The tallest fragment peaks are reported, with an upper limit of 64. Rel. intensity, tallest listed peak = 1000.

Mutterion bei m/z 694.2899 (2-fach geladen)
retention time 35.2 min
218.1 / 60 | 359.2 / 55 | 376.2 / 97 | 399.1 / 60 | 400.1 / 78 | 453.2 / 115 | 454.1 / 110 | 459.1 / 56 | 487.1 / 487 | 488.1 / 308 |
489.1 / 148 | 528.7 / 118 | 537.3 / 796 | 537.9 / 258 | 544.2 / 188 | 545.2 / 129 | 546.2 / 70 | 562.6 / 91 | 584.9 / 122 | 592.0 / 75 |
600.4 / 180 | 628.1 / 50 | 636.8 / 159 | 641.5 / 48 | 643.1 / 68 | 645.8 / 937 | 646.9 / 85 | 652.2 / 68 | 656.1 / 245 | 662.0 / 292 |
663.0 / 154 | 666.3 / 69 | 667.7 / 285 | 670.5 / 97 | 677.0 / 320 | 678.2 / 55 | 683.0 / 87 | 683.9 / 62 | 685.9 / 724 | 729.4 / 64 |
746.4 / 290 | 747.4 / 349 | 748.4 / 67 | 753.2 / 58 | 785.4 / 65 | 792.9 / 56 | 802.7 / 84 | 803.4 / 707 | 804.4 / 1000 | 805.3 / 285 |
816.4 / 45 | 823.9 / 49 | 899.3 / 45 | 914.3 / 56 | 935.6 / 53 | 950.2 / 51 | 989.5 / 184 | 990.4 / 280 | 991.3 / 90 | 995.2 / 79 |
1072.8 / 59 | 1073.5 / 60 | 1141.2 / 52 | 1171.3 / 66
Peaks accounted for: 376.2 (y3 +QTK) | 746.4 (y7) | 803.4 (y8 +G) | 989.5 (y9 +W) | 218.1 (b2 +GC[+57.0215]) | 399.1 (b3 +T[+79.9663]) | 584.9 (b4 +W) | 359.2 (y3-17) | 729.4 (y7-17) | 785.4 (y8-18) | 537.3 (y10-98^2) | 487.1 (b4-98) | 544.2 (b5-98) | 914.3 (b9-98)
Candidate: GC[+57.0215]T[+79.9663]WGPSSVQTK
Posterior probability: 99%
Other candidates: nothing close
Modifications: carbamidomethylation on C2 and phosphorylation on T3
Chemical formula: C55H87N16O22PS
Calculated mass: 1386.5639 Da
Bonds covered: 5 of 11
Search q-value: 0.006
From protein: Mitogen-activated protein kinase kinase kinase 21 (Map3k21, Q8VDG6)
Residues whose order the peaks leave open: G1-C2, P6-V9, Q10-K12

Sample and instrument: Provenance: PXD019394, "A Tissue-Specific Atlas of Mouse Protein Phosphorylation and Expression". This sample is of Mus musculus origin. The sample: run type: fraction series; material: testis; extract: phosphopeptides, SCX-IMAC enrichment; fraction: 4. Digest: trypsin. MS/MS on LTQ Orbitrap, fragmentation by CID. Fragment m/z values are accurate only to about 0.5.